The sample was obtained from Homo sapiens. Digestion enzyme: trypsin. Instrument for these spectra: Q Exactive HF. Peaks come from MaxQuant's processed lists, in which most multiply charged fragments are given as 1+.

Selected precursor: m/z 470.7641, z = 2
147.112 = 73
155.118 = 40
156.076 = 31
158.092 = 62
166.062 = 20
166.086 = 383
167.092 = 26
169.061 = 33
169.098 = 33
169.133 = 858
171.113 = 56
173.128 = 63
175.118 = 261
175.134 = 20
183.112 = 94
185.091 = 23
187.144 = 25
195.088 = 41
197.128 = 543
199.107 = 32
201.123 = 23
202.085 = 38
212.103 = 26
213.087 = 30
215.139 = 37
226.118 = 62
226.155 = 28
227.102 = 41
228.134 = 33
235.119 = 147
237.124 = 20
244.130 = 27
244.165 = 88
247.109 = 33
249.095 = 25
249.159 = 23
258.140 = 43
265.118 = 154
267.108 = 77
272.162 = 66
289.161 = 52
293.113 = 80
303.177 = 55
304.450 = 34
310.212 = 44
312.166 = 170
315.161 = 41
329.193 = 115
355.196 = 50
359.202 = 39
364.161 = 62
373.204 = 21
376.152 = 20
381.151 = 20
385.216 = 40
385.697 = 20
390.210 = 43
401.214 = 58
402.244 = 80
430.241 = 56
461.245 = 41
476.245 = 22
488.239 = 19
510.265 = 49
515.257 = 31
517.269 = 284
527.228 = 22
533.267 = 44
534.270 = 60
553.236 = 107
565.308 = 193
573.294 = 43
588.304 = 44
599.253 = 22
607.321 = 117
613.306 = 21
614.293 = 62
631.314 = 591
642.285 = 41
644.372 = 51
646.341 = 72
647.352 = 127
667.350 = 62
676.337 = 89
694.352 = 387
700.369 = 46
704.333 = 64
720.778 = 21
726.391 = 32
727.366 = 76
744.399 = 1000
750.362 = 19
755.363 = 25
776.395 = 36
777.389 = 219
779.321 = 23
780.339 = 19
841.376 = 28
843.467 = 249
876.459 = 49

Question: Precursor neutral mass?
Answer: M = (m/z − 1.00728) × 2 = 939.514 Da.

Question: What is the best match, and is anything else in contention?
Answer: PVINSTPGR (very strong, 99%)

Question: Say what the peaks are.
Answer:
m/z 175.118: y1
m/z 329.193: y3
m/z 430.241: y4
m/z 517.269: y5
m/z 631.314: y6
m/z 744.399: y7
m/z 843.467: y8
m/z 197.128: b2
m/z 310.212: b3
m/z 158.092: y1-NH3
m/z 312.166: y3-NH3
m/z 613.306: y6-H2O
m/z 614.293: y6-NH3
m/z 726.391: y7-H2O
m/z 727.366: y7-NH3
m/z 169.133: a2
m/z 171.113: TP-CO internal
m/z 199.107: TP internal
m/z 228.134: IN internal

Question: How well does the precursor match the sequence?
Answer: The computed m/z is 470.7642; the error is therefore -0.1 ppm.

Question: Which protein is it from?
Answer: Cell division cycle 5-like protein (CDC5L, Q99459), residues 433 to 441.